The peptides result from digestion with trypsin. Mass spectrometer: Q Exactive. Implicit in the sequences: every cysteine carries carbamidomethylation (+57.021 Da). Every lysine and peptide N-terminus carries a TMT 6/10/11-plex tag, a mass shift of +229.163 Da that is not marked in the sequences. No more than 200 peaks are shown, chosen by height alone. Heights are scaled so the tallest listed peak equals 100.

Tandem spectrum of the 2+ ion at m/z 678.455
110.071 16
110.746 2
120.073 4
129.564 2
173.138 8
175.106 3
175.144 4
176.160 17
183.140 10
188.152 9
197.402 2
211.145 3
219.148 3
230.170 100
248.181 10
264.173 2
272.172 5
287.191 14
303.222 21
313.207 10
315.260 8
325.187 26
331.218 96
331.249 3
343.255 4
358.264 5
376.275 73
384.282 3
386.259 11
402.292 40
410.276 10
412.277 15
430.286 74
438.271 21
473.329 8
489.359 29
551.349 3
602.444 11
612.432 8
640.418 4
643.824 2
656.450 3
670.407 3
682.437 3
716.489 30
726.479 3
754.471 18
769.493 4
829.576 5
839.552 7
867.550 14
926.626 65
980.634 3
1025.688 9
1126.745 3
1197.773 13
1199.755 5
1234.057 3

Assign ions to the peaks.
y1 (376.28), y2 (489.36), y3 (602.44), y4 (716.49), y5 (829.58), y6 (926.63), y7 (1025.69), b1 (331.22), b2 (430.29), b4 (640.42), b5 (754.47), b6 (867.55), b7 (980.63), y1-H2O (358.26), b2-H2O (412.28), a1 (303.22), a2 (402.29), a4 (612.43), a6 (839.55), int. PI (211.15), int. PIN (325.19), int. PINL (438.27), intact tag (230.17)

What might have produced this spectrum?
TVPINLIK [99%]